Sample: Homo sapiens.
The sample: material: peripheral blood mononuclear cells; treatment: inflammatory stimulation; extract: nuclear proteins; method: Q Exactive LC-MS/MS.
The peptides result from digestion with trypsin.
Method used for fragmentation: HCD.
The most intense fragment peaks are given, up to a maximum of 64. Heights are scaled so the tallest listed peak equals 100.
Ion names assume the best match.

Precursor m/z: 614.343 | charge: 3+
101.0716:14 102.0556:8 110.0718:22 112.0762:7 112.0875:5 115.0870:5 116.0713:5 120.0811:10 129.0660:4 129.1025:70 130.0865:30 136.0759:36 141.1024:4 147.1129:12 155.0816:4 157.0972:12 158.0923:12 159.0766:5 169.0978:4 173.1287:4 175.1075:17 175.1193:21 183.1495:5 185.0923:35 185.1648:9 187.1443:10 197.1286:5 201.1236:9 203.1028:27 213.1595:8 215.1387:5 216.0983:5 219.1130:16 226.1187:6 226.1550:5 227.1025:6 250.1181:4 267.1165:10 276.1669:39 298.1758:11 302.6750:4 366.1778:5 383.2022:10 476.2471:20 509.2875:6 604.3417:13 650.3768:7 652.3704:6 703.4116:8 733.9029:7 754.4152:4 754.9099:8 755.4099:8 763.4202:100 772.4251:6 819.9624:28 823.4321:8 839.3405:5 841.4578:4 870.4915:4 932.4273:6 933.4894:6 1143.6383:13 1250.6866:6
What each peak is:
y1 +R 175.1193
y2 +T 276.1669
y4 +AE 476.2471
y5 +K 604.3417
y5²⁺ 302.6750
y6 +V 703.4116
y10 1143.6383
y11²⁺ +R 650.3768
y13²⁺ +PE 763.4202
y14²⁺ +L 819.9624
y15²⁺ +T 870.4915
b2 +TT 203.1028
y1-NH3 158.0923
y13-H2O²⁺ 754.4152
y13-NH3²⁺ 754.9099
b2-H2O 185.0923
b3-H2O 298.1758
a2 175.1075
int. TL-CO 187.1443
int. TL-H2O 197.1286
int. TL 215.1387
int. PE 227.1025
int. PER 383.2022
immonium E 102.0556
immonium R-NH3 112.0875
y13-NH3²⁺ 13C 755.4099
Best candidate: TTLPERPLTEVKAETR
Confidence in the match: high, 99%
Formula: C79H137N23O27
Bonds covered: 10 of 15
Protein: Serine/threonine-protein phosphatase 1 regulatory subunit 10 (PPP1R10, Q96QC0)
Measured neutral mass: 1840.007 Da
Order not shown by the fragments: P4-E5, P7-E10, A13-E14